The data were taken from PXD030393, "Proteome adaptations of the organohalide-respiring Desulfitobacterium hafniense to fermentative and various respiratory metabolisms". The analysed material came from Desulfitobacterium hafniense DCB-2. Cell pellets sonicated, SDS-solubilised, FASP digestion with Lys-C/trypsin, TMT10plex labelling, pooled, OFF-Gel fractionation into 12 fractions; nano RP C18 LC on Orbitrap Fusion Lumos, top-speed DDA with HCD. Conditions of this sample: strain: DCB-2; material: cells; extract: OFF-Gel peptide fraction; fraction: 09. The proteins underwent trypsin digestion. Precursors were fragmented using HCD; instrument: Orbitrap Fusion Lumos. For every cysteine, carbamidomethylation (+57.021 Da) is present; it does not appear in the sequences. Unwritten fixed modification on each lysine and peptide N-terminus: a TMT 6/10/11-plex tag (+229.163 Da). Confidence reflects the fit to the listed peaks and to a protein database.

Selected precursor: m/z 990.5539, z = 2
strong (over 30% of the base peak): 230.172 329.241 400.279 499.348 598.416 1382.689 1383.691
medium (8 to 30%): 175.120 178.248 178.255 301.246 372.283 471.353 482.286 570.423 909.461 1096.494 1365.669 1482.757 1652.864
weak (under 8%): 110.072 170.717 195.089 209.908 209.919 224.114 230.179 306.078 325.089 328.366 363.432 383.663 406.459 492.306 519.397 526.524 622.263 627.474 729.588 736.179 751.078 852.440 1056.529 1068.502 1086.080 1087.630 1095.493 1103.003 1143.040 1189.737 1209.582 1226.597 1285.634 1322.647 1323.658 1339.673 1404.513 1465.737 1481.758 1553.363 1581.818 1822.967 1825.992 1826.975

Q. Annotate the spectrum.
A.
mz,ion
175.120,y1
482.286,y4
852.440,y8
909.461,y9
1056.529,y10
1285.634,y13
1382.689,y14
1481.758,y15
329.241,b1
400.279,b2
499.348,b3
598.416,b4
1365.669,y14-NH3
301.246,a1
372.283,a2
471.353,a3
570.423,a4
195.089,internal-GH
110.072,imm. H
230.172,whole tag

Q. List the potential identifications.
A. VAVVPGTAFGPSGEGHIR [0.99]

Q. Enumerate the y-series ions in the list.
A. y1, y4, y8, y9, y10, y13, y14 and y15.

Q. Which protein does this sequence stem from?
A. Aminotransferase (Dhaf_2403, B8FTJ7), residues 344 to 361.

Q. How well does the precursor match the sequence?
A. m/z calculated: 990.5469. Resulting error: +7.1 ppm.